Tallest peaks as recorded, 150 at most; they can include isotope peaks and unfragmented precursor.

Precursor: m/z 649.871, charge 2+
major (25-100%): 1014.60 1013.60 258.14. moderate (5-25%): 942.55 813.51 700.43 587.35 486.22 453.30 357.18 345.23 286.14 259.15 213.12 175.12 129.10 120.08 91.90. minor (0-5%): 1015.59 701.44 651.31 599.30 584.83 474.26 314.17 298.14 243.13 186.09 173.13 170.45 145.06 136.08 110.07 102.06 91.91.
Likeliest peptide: [Carbamidomethyl]-DIAEILLEGLR [0.60]; or D[Carbamidomethyl]IAEILLEGLR [0.10]
The peaks do not settle the modification site.
Peak assignments, assuming the first: 102.06 -> Imm-E; 145.06 -> a1+; 175.12 -> y1+; 243.13 -> EI internal; 258.14 -> a2+; 259.15 -> a2+ 13C; 286.14 -> b2+; 314.17 -> IAE internal; 345.23 -> y3+; 357.18 -> b3+; 474.26 -> y4+; 486.22 -> b4+; 587.35 -> y5+; 599.30 -> b5+; 700.43 -> y6+; 701.44 -> y6+ 13C; 813.51 -> y7+; 942.55 -> y8+; 1013.60 -> y9+; 1014.60 -> y9+ 13C

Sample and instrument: The proteins had been digested by trypsin. Which instrument and fragmentation? Q Exactive HF and HCD.